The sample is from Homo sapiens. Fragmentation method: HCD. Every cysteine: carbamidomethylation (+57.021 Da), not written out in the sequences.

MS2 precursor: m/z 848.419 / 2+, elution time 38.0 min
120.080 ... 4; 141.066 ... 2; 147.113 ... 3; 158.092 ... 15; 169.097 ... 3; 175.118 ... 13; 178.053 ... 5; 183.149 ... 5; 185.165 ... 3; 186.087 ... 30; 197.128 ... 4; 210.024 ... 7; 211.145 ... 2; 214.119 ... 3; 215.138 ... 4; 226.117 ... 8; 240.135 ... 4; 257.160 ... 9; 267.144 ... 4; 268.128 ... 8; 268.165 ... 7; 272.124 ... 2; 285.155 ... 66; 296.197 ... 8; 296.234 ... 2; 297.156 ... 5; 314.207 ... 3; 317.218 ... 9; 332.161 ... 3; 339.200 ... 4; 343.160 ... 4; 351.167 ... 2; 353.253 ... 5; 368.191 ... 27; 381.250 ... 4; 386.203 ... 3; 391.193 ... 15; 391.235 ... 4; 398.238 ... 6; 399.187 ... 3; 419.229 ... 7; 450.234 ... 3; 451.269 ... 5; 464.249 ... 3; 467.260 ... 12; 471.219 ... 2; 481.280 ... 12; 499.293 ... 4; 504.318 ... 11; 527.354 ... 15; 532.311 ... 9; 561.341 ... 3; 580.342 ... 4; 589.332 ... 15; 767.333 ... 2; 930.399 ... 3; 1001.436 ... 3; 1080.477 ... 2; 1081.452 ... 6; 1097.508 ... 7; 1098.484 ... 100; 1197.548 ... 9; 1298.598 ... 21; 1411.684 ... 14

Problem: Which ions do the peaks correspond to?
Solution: 1098.484 is y9, 285.155 is b3, 186.087 is b2, 1298.598 is y11, 158.092 is a2, 391.193 is y3, 1411.684 is y12, 175.118 is y1, 481.280 is b5-H2O, 257.160 is a3, 1197.548 is y10, 296.197 is internal VIT-H2O, 268.128 is b3-NH3, 268.165 is internal VPA, 398.238 is b4, 1081.452 is y9-NH3, 197.128 is internal VP, 267.144 is b3-H2O, 580.342 is b6-H2O, 120.080 is F immonium, 499.293 is b5, 215.138 is internal IT, 314.207 is internal VIT, 169.097 is internal PA, 930.399 is y7, 332.161 is internal PAY, 1001.436 is y8, 767.333 is y6, 1080.477 is y9-H2O

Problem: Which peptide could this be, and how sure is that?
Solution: NAVITVPAYFNDSQ[+0.9840]R (very strong)

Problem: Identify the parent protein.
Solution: Heat shock 70 kDa protein 1-like (HSPA1L, P34931), residues 143 to 157; it is shared, with other genes numbering 3.